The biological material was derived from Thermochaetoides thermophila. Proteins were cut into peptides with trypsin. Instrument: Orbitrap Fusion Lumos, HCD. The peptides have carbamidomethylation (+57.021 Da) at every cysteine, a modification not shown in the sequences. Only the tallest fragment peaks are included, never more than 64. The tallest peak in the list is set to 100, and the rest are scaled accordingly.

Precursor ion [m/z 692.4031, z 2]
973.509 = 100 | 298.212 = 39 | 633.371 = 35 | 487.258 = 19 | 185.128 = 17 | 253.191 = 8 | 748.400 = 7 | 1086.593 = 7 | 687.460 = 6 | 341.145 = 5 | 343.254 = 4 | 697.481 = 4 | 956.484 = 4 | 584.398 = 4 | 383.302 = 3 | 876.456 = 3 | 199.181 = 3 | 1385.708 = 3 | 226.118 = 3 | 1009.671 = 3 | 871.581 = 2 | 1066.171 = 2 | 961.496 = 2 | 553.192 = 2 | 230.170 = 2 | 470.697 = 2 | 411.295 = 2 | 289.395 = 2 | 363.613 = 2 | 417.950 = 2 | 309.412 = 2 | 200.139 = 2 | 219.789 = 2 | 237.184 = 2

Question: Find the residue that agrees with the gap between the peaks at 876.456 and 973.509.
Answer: The gap amounts to 97.053; the matching residue is proline (P) at residue mass 97.053.

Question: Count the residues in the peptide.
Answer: Length: 12 residues.

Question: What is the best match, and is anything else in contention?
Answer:
* LAIIPQDPTLFR (0.99)

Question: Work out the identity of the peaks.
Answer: b(2) at 185.128 | int PQ at 226.118 | b(3) at 298.212 | int PQD at 341.145 | a(4) at 383.302 | b(4) at 411.295 | y(8)++ at 487.258 | y(5) at 633.371 | y(6) at 748.400 | y(7) at 876.456 | y(8)-NH3 at 956.484 | y(8) at 973.509 | y(9) at 1086.593

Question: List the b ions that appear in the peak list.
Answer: b2, b3 and b4.

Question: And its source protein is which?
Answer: ATP-binding cassette transporter protein YOR1-like protein (CTHT_0062200, G0SE28, Chaetomium thermophilum), residues 1247 to 1258.

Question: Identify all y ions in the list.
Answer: y5, y6, y7, y8 and y9.

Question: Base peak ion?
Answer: m/z 973.509 is y(8): the last 8 residues (PQDPTLFR), charge 1+.